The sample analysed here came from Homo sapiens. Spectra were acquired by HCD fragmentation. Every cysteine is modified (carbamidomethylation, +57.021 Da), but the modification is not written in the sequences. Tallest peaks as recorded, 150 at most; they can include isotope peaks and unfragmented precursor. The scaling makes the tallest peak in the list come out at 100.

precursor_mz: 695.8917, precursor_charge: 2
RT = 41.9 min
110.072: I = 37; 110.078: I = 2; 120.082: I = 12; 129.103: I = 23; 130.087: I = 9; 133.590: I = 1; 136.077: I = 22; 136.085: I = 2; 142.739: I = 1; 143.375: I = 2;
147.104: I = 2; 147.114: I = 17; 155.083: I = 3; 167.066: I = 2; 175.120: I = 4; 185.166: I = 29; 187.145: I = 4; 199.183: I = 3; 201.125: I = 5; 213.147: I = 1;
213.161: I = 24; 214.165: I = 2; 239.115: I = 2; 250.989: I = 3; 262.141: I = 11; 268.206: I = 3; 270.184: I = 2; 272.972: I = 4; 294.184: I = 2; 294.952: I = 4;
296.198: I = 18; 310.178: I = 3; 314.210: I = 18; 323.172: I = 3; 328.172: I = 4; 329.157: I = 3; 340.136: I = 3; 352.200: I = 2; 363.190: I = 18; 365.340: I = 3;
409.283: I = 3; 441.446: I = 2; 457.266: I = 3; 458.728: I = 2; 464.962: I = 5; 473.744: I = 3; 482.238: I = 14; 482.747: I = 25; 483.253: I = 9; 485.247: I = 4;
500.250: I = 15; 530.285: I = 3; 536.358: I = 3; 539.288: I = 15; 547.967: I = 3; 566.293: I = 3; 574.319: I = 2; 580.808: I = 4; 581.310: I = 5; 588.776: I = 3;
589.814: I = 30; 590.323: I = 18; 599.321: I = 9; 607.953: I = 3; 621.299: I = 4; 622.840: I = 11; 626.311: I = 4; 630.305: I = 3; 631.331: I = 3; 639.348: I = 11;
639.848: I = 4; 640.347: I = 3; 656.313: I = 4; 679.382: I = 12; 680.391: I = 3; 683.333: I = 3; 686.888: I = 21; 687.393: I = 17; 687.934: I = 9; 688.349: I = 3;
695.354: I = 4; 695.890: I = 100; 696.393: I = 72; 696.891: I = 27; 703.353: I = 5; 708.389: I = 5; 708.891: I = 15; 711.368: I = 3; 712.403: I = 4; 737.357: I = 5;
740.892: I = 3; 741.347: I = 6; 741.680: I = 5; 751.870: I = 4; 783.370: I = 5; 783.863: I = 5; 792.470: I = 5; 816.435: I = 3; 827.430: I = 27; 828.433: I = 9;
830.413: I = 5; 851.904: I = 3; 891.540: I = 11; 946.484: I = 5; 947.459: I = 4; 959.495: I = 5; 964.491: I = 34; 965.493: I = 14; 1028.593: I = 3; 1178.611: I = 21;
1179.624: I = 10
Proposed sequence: IVTLHDIVHTDK 99%
Mods: none
Share of listed intensity explained: 75%
Species: Homo sapiens
Precursor neutral mass: 1389.769 Da
Order not shown by the fragments: none
Fragment assignments:
147.114	y1
262.141	y2
363.190	y3
500.250	y4
599.321	y5
712.403	y6
827.430	y7
964.491	y8
482.747	y8(2+)
539.288	y9(2+)
1178.611	y10
589.814	y10(2+)
639.348	y11(2+)
213.161	b2
314.210	b3
679.382	b6
792.470	b7
891.540	b8
1028.593	b9
622.840	b11(2+)
129.103	y1-H2O
130.087	y1-NH3
482.238	y4-H2O
581.310	y5-H2O
946.484	y8-H2O
947.459	y8-NH3
473.744	y8-H2O(2+)
530.285	y9-H2O(2+)
580.808	y10-H2O(2+)
296.198	b3-H2O
409.283	b4-H2O
185.166	a2
686.888	p-H2O(2+)
695.890	p(2+)
201.125	internal VT
239.115	internal HT
352.200	internal TLH
110.072	H immonium
214.165	b2 isotope
483.253	y8(2+) isotope
639.848	y11(2+) isotope
640.347	y11(2+) 2nd isotope
680.391	b6 isotope
687.393	p-H2O(2+) isotope
696.393	p(2+) isotope
696.891	p(2+) 2nd isotope
828.433	y7 isotope
965.493	y8 isotope
1179.624	y10 isotope